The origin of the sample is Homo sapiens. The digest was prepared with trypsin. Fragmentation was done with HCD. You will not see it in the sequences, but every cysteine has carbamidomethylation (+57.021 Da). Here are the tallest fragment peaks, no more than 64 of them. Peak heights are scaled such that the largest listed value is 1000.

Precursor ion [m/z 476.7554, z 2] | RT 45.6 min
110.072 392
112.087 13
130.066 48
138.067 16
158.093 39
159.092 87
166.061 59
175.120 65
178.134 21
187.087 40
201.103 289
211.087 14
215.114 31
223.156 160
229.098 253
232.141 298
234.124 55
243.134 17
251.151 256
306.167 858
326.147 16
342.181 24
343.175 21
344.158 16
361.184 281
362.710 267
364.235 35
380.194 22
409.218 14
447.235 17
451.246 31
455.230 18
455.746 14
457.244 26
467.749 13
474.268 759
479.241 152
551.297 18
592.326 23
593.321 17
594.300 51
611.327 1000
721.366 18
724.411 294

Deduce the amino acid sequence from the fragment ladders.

Neutral precursor mass: 951.496 Da, from m/z 476.7554 at charge 2+.

y ladder as read from the C-terminus, with water plus a proton (19.018) as the base:
y1 175.120: +156.102 = R
y2 232.141: +57.021 = G
y3 361.184: +129.043 = E
y4 474.268: +113.084 = L/I
y5 611.327: +137.059 = H
y6 724.411: +113.084 = L/I
Step from the last y ion to MH+: 228.09 = possibly D + L/I, or E + V, or M + P, or N + N

b series, read from the N-terminus, starting from a proton (1.007):
b ion 229.098: +228.091 = possibly M + P, or N + N
b ion 342.181: +113.083 = L/I
b ion 479.241: +137.060 = H
b ion 592.326: +113.085 = L/I
b ion 721.366: +129.040 = E
Final b -> MH+ less water: 213.13 = possibly G + R, or N + V

That gives [gap 228.091]LHLEGR; these steps do not settle the rest. Read L as L or I.

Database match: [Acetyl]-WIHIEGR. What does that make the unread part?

228.091 = [Acetyl]-W (calculated 228.090)
Its calculated mass is 951.493 Da, and the precursor gives 951.496.

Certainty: 99%
Annotated peaks:
mz,ion
110.072,immonium H
112.087,immonium R-NH3
158.093,y(1)-NH3
159.092,immonium W
175.120,y(1)
201.103,a(1)
215.114,y(2)-NH3
223.156,internal IH-CO
229.098,b(1)
232.141,y(2)
243.134,internal IE
251.151,internal IH
306.167,y(5)++
342.181,b(2)
343.175,y(3)-H2O
344.158,y(3)-NH3
361.184,y(3)
362.710,y(6)++
364.235,internal IHI
380.194,internal HIE
451.246,a(3)
457.244,y(4)-NH3
467.749,p-H2O++
474.268,y(4)
479.241,b(3)
592.326,b(4)
593.321,y(5)-H2O
594.300,y(5)-NH3
611.327,y(5)
721.366,b(5)
724.411,y(6)